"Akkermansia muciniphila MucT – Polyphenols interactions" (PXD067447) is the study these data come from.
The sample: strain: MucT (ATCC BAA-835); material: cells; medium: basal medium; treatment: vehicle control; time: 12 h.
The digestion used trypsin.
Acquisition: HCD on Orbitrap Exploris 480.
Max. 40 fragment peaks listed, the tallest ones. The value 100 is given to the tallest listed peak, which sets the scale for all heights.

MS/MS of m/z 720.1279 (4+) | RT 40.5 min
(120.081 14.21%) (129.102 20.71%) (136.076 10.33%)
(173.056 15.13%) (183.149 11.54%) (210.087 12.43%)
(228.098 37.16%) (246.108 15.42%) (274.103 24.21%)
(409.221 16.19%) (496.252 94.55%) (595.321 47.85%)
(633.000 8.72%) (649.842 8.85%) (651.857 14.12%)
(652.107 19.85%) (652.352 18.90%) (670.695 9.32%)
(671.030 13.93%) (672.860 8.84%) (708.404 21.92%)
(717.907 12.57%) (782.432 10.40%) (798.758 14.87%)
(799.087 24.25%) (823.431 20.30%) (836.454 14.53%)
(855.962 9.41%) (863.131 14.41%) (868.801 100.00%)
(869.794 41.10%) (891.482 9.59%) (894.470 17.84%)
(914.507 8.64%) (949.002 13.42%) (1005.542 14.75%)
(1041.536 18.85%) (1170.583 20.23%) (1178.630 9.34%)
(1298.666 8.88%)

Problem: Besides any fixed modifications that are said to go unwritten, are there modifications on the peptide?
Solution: No, nothing to report.

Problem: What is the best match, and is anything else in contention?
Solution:
- DGTPLTARDLFYTKKEFADLVSYAR, probability 99%

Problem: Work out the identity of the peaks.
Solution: 868.801 (y22+++); 496.252 (y4); 595.321 (y5); 799.087 (y20+++ isotope); 274.103 (b3); 708.404 (y6); 823.431 (y7); 1170.583 (y10); 1041.536 (y9); 894.470 (y8); 409.221 (y3); 246.108 (a3); 173.056 (b2); 798.758 (y20+++); 836.454 (y21+++); 120.081 (imm. F); 136.076 (imm. Y); 1298.666 (y11); 649.842 (y11++)

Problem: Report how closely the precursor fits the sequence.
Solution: The calculated value is m/z 720.1250, and the resulting error is +4.0 ppm.